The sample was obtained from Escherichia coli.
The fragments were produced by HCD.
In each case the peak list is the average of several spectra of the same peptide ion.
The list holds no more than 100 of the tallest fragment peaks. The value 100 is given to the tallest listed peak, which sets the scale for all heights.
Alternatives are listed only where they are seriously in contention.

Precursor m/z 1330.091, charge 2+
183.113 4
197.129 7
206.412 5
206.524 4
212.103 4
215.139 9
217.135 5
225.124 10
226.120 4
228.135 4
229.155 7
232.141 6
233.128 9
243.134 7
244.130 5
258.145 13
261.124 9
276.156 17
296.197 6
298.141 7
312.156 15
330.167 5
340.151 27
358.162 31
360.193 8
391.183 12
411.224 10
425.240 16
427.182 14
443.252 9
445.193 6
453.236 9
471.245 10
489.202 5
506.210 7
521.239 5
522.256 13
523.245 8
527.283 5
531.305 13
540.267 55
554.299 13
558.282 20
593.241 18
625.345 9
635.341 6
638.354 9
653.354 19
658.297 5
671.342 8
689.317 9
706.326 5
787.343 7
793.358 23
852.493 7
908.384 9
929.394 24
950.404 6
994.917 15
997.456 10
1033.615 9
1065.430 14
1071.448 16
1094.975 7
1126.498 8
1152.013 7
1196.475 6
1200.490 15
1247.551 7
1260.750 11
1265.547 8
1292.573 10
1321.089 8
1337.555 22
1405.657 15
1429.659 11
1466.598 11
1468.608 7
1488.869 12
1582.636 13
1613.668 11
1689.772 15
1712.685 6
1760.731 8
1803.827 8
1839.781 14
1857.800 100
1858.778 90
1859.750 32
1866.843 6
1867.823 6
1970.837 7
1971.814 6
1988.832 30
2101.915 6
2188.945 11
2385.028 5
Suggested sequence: ELDISIMPFFEHEYDSLSDDEK (99%)
Modified residues: none | Stretches of unproven order: E1-L2, E21-K22
Assigned peaks:
- a2, 215.139
- b2-18, 225.124
- b2, 243.134
- y2-18, 258.145
- y2, 276.156
- a3, 330.167
- b3-18, 340.151
- b3, 358.162
- y3, 391.183
- a4, 443.252
- b4-18, 453.236
- b4, 471.245
- y4, 506.210
- internal PFFE, 521.239
- internal MPFF, 523.245
- b5-18, 540.267
- b5, 558.282
- y5, 593.241
- b6-18, 653.354
- internal PFFEH, 658.297
- y6, 706.326
- internal PFFEHE, 787.343
- y7, 793.358
- y8, 908.384
- y15^2, 929.394
- y16^2, 994.917
- y9, 1071.448
- y18^2, 1094.975
- y10, 1200.490
- precursor-18^2, 1321.089
- y11, 1337.555
- y12, 1466.598
- y13, 1613.668
- y14, 1760.731
- y15-18, 1839.781
- y15, 1857.800
- y15 iso1, 1858.778
- b15, 1866.843
- b15 iso1, 1867.823
- y16-18, 1970.837
- y16-17, 1971.814
- y16, 1988.832
- y17, 2101.915
- y18, 2188.945